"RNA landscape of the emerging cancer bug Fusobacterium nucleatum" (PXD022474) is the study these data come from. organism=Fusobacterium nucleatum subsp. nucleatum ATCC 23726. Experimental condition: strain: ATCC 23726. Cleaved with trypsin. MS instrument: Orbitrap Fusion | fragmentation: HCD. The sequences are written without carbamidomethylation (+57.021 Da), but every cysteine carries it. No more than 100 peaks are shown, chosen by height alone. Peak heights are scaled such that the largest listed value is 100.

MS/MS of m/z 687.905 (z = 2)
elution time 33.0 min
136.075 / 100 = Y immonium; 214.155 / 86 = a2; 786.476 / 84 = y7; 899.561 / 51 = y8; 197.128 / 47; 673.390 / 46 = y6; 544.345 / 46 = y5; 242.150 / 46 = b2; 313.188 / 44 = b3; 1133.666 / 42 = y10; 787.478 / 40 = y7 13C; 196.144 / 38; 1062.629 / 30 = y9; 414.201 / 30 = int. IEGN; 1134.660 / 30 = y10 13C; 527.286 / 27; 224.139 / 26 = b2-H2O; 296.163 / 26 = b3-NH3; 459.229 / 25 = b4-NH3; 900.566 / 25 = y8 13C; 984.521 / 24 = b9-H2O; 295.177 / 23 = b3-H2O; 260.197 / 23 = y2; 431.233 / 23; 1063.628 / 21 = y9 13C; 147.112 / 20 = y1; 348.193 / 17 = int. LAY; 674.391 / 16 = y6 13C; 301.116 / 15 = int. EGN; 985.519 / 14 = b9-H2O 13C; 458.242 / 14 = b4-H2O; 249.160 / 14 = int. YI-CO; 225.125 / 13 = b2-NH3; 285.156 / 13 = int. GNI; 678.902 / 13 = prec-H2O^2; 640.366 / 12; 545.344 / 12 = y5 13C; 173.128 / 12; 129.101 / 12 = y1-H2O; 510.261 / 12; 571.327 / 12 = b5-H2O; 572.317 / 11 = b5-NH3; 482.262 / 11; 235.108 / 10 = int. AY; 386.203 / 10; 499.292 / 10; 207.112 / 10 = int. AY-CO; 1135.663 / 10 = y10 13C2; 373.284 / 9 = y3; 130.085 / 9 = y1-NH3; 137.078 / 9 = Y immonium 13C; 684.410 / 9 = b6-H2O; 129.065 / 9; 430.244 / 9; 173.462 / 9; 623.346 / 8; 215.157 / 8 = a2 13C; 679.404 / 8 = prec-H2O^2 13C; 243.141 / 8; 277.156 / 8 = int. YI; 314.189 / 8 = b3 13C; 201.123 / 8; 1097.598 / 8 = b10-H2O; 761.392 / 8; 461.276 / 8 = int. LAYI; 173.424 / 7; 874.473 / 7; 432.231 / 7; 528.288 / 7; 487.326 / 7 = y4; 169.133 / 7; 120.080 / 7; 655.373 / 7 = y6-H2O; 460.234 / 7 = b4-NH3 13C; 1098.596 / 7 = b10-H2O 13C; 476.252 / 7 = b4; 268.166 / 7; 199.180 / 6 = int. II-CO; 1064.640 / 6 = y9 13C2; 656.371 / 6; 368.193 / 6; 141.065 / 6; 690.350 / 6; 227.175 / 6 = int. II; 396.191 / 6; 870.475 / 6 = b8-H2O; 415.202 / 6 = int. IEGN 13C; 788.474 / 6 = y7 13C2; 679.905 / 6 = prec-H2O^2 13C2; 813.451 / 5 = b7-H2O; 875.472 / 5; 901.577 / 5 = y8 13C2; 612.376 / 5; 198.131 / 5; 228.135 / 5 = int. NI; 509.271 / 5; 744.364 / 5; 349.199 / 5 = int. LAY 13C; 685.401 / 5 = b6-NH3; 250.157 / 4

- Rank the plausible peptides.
  1. QLAYIIEGNILK - 0.99

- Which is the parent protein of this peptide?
  MORN repeat protein (HMPREF0397_0364, D5RAX9), residues 155 to 166.

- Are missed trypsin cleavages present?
  Missed cleavages: none.